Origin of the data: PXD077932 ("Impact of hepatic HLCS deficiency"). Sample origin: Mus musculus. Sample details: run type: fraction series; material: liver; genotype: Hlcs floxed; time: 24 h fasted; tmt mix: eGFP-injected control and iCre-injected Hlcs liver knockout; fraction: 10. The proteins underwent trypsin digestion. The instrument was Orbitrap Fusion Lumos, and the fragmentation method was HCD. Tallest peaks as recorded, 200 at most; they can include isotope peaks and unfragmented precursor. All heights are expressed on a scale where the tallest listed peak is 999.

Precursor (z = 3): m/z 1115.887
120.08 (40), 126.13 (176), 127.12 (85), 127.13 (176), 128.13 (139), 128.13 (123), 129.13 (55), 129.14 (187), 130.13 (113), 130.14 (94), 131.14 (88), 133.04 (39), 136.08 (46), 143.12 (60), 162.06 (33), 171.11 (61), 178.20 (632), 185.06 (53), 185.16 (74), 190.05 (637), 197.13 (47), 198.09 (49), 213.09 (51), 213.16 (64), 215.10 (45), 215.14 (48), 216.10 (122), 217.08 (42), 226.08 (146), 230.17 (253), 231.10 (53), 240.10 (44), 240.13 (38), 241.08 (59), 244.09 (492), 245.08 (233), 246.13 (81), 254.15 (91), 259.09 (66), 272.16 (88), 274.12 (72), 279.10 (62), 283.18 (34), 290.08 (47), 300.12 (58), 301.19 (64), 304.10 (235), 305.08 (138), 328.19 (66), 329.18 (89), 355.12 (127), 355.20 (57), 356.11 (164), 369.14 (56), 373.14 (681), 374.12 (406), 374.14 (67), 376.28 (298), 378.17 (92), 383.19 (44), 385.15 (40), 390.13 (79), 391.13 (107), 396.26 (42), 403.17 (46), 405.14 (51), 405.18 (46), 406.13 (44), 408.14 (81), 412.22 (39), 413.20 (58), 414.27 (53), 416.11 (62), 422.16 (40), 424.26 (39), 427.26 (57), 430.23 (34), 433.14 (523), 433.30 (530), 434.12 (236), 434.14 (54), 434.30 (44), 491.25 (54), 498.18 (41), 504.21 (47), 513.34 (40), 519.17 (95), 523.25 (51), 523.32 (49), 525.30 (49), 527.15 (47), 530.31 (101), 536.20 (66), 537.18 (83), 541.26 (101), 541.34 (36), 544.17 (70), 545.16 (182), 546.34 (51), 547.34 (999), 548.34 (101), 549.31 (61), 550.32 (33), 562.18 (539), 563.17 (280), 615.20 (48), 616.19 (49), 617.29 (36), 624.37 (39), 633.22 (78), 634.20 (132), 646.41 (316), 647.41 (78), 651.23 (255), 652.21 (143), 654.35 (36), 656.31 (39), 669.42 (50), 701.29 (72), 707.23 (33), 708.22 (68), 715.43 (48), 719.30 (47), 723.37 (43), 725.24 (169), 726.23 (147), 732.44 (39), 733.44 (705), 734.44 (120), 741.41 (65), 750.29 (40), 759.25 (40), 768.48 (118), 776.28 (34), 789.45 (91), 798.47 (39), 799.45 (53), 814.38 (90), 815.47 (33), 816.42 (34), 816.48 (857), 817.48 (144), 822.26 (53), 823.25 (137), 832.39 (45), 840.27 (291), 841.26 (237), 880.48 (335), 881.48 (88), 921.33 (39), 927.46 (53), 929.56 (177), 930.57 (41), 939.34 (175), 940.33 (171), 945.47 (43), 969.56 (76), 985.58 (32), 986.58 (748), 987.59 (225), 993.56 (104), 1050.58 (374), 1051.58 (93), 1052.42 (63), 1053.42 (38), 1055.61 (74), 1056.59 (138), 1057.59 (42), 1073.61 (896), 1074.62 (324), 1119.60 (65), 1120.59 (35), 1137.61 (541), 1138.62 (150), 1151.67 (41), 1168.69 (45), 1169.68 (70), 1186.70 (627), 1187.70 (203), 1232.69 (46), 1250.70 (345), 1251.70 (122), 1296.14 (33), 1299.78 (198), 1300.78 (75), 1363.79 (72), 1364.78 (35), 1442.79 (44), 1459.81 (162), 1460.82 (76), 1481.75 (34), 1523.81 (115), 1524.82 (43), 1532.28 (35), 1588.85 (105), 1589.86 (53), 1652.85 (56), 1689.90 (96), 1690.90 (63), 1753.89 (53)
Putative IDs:
* (ac)-M(ox)NEEYDVIVLGTGLTEC(cam)ILSGIM(ox)SVNGK(tmt) (confidence 99%)
PTMs: acetylation on the N-terminus, oxidation on M1, carbamidomethylation on C17, oxidation on M23 and a TMT 6/10/11-plex tag on K28; Molecular formula: C140[13C]4H238N33[15N]O50S3; Theoretical neutral mass: 3344.6393 Da; Intensity explained: 75%; Backbone bonds with an ion: 22 of 27; Protein: Rab GDP dissociation inhibitor beta (Gdi2, Q61598); Location: 1-28; Protein's organism: Mus musculus; Neutral mass: 3344.639 Da; Residues whose order the peaks leave open: V9-L14
Peak annotations: y1 376.28 | y2 433.30 | y3 547.34 | y4 646.41 | y5 733.44 | y6 880.48 | y7 993.56 | y8 1050.58 | y9 1137.61 | y10 1250.70 | y11 1363.79 | y12 1523.81 | y13 1652.85 | y14 1753.89 | b1 190.05 | b2 304.10 | b3 433.14 | b4 562.18 | b5 725.24 | b6 840.27 | b7 939.34 | b8 1052.42 | y3-NH3 530.31 | y5-H2O 715.43 | y6-CH4SO 816.48 | y7-CH4SO 929.56 | y8-CH4SO 986.58 | y9-CH4SO 1073.61 | y9-H2O 1119.60 | y9-NH3 1120.59 | y10-CH4SO 1186.70 | y10-H2O 1232.69 | y11-CH4SO 1299.78 | y12-CH4SO 1459.81 | y13-CH4SO 1588.85 | y14-CH4SO 1689.90 | b2-CH4SO 240.10 | b3-CH4SO 369.14 | b3-NH3 416.11 | b4-CH4SO 498.18 | b4-H2O 544.17 | b4-NH3 545.16 | b5-H2O 707.23 | b5-NH3 708.22 | b6-CH4SO 776.28 | b6-H2O 822.26 | b6-NH3 823.25 | b7-H2O 921.33 | a1 162.06 | a3 405.14 | int LG-CO 143.12 | int LG 171.11 | int VI-CO 185.16 | int LT-H2O 197.13 | int GTG-H2O 198.09 | int TE-H2O 213.09 | int VI 213.16 | int DV 215.10 | int LT 215.14 | int GTG 216.10 | int NE-H2O 226.08 | int TE 231.10 | int EE-H2O 241.08 | int NE 244.09 | int C(cam)I-CO 246.13 | int LGT-H2O 254.15 | int EE 259.09 | int LGT 272.16 | int C(cam)I 274.12 | int YD 279.10 | int EC(cam) 290.08 | int DVI 328.19 | int LGTG 329.18 | int NEE-H2O 355.12 | int NEE 373.14 | int YDV 378.17 | int EC(cam)I-H2O 385.15 | int EYD-H2O 390.13 | int TEC(cam) 391.13 | int EC(cam)I 403.17 | int SGIM(ox) 405.18 | int EYD 408.14 | int EEY 422.16 | int DVIV 427.26 | int YDVI 491.25 | int LTEC(cam) 504.21 | int NEEY 536.20 | int EEYD 537.18 | C(cam) immonium 133.04 | Y immonium 136.08 | whole tag 230.17 | tag reporter 126.13 | tag reporter 127.12 | tag reporter 127.13 | tag reporter 128.13 | tag reporter 128.13 | tag reporter 129.13 | tag reporter 129.14 | tag reporter 130.13 | tag reporter 130.14 | tag reporter 131.14 | int NEE iso1 374.14 | b3 iso1 434.14 | y2 iso1 434.30 | y3 iso1 548.34 | y4 iso1 647.41 | y5 iso1 734.44 | y6-CH4SO iso1 817.48 | y6 iso1 881.48 | y7-CH4SO iso1 930.57 | y8-CH4SO iso1 987.59 | y8 iso1 1051.58 | b8 iso1 1053.42 | y9-CH4SO iso1 1074.62 | y9 iso1 1138.62 | y10-CH4SO iso1 1187.70 | y10 iso1 1251.70 | y11-CH4SO iso1 1300.78 | y11 iso1 1364.78 | y12-CH4SO iso1 1460.82 | y12 iso1 1524.82 | y13-CH4SO iso1 1589.86 | y14-CH4SO iso1 1690.90